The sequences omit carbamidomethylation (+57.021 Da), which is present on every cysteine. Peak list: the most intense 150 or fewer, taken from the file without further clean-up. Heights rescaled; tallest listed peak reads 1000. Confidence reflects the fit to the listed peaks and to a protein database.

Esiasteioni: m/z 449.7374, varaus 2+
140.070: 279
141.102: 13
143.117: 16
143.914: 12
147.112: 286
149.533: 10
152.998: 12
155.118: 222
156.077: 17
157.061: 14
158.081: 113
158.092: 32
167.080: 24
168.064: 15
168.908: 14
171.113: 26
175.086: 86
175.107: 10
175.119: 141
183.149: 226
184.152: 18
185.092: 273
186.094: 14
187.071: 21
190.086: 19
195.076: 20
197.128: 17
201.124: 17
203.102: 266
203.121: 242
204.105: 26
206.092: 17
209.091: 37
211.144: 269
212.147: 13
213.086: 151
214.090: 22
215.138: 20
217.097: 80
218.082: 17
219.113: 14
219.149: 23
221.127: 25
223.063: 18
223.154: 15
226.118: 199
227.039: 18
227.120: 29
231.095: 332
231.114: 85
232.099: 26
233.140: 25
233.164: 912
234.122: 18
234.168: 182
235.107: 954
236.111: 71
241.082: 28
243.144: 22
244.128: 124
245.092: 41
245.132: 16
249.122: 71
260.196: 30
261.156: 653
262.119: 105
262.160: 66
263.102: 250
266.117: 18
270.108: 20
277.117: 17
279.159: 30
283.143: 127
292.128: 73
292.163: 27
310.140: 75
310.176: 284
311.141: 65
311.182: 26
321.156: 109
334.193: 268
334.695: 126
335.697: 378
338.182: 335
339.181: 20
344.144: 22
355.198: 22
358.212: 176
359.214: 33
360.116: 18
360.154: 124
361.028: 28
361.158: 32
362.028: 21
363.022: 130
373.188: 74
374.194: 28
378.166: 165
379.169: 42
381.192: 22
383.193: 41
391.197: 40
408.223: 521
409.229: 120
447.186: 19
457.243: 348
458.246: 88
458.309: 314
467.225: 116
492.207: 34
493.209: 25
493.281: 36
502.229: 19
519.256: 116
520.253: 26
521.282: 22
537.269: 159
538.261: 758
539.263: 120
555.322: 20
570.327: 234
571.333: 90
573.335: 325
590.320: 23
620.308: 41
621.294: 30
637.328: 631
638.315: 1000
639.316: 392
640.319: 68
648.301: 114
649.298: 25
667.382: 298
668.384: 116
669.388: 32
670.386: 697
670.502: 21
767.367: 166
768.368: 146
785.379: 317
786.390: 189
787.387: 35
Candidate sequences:
* LFTEFNK: 99%
PTMs: none
Formula: C43H63N9O12
Calculated mass: 897.4596 Da
Share of listed intensity explained: 31%
Bond coverage: 6 of 6
Protein's organism: Bdellovibrio bacteriovorus
Neutral mass: 897.460 Da
Order not shown by the fragments: none
Fragment assignments:
147.112 y1
233.164 a2
234.168 a2 isotope
243.144 y2-18
244.128 y2-17
245.132 y2-17 isotope
261.156 b2
262.160 b2 isotope
360.154 int(FTE-18)
361.158 int(FTE-18) isotope
378.166 int(FTE)
379.169 int(FTE) isotope
391.197 y3-17
408.223 y3
409.229 y3 isotope
492.207 int(TEFN)
519.256 y4-18
537.269 y4
620.308 b5-18
638.315 b5
639.316 b5 isotope
640.319 b5 2nd isotope
767.367 y6-18
768.368 y6-18 isotope
785.379 y6

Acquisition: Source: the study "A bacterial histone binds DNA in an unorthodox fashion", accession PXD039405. Recorded for this sample: organism: Bdellovibrio bacteriovorus; material: cells; extract: whole cell extract; method: Q Exactive, HCD, 120 min gradient. Proteolysis was carried out with trypsin. Fragmented using HCD.